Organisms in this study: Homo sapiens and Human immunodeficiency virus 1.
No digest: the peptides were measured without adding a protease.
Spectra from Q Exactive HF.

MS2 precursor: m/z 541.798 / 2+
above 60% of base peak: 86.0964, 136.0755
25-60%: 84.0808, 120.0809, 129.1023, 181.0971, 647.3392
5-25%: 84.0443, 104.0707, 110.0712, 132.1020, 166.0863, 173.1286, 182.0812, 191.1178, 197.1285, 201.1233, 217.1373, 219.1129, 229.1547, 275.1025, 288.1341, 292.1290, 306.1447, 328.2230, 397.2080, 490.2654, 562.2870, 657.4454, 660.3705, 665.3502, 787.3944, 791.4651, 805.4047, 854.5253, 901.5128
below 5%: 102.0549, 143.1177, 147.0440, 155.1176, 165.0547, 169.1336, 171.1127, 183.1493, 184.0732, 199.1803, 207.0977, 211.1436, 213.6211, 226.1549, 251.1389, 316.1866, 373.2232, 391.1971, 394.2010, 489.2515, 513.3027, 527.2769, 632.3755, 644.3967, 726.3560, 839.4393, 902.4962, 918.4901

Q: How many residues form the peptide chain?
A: 9 residues long.

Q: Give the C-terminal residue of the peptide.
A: The residue is leucine or isoleucine (L/I).

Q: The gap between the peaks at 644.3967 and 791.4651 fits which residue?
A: With a residue mass of 147.0684, phenylalanine (F) matches the gap of 147.0684.

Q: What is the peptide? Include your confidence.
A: YQFDKVGIL (confidence 0.95)

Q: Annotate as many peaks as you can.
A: 132.10 y1, 644.40 y6, 791.47 y7, 292.13 b2, 391.20 b6^2, 901.51 y8-H2O, 902.50 y8-NH3, 275.10 b2-NH3, 490.27 internal FDKV, 84.04 immonium Q-NH3, 84.08 immonium K-NH3, 86.10 immonium L/I, 120.08 immonium F, 136.08 immonium Y

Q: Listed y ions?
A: y1, y6 and y7.

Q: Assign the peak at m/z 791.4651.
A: The signal at m/z 791.4651 is annotated y7: the last 7 residues (FDKVGIL), charge 1+.